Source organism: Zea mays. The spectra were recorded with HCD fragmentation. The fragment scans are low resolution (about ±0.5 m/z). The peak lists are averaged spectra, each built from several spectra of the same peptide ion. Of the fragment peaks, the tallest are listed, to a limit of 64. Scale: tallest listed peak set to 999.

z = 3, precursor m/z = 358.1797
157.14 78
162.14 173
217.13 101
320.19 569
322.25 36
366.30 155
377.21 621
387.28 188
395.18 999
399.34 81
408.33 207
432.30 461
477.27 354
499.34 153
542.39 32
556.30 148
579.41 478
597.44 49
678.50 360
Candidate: C(+57.02)PHVFDGIK
Assignment confidence: secure, 99%
Elemental formula: C48H73N13O13S
Calculated mass: 1071.5172 Da
Protein match: TRIBOA-glucoside O-methyltransferase BX7 (BX7, B1P123)
Protein positions: 210-218
Organism: Zea mays
Order taken from the database: C1-P2, D6-K9
Peaks accounted for: 432.30 y4+; 579.41 y5+; 678.50 y6+; 408.33 y7++; 395.18 b3+; 399.34 y7-H2O++; 377.21 b3-H2O+